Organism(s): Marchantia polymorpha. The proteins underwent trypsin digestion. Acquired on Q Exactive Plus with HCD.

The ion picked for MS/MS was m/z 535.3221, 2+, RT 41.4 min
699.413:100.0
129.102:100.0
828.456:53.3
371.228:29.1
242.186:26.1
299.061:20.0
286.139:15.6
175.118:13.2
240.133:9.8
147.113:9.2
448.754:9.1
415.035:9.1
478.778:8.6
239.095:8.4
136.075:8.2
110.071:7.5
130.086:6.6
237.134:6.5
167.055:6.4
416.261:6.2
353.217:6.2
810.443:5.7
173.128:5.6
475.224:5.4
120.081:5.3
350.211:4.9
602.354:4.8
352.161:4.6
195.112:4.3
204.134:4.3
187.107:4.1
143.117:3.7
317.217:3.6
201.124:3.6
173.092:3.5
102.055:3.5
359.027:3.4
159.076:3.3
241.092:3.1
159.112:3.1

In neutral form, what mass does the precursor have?
In daltons, 1068.630, from (m/z − 1.00728) × 2.

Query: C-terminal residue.
R, that is, arginine.

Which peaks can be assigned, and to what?
175.118 [y1 +R] | 416.261 [y3 +QL] | 602.354 [y5 +SV] | 699.413 [y6 +P] | 350.211 [y6(2+)] | 828.456 [y7 +E] | 478.778 [y8(2+) +K] | 242.186 [b2 +LK] | 371.228 [b3 +E] | 810.443 [y7-18] | 353.217 [b3-18] | 159.112 [internal SV-28] | 187.107 [internal SV] | 102.055 [imm(E)]

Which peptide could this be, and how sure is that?
LKEPSVQLR [99%]